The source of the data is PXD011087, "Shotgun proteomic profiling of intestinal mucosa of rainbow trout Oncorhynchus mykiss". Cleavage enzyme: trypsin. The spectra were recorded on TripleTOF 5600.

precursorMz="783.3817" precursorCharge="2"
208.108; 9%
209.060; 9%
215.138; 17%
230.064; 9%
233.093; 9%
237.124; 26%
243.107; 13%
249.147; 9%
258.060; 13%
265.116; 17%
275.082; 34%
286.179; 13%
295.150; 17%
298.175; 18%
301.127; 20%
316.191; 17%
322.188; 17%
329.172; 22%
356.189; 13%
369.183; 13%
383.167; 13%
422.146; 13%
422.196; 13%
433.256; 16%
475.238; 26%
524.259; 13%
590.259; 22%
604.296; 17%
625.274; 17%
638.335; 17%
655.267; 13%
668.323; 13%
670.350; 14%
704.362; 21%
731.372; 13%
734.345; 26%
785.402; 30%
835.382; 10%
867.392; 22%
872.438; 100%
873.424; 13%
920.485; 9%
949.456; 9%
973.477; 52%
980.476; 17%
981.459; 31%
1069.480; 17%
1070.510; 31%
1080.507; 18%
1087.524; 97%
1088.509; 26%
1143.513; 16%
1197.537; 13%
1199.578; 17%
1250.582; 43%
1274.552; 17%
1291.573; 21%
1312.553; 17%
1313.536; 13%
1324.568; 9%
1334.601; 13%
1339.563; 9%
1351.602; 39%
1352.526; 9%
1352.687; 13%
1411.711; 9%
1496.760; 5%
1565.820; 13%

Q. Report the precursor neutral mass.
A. In daltons, 1564.749, from (m/z − 1.00728) × 2.

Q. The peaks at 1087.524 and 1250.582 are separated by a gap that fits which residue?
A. The gap is 163.058, which matches tyrosine (Y), residue mass 163.063.

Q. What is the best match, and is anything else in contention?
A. TITYNTSFSTQFR
P(correct): 0.99
Other possibilities: none in contention

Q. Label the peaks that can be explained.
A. y2 322.188, y5 638.335, y6 785.402, y7 872.438, y8 973.477, y9 1087.524, y10 1250.582, y11 1351.602, b2 215.138, b3 316.191, y9-NH3 1070.510, y11-NH3 1334.601, b3-H2O 298.175

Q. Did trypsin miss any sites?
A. None present.

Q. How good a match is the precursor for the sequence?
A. Computed m/z 783.3834, giving -2.1 ppm error.

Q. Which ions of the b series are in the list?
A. b2 and b3.

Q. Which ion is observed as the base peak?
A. m/z 872.438 is assigned as y7, that is, the last 7 residues (SFSTQFR), charge 1+.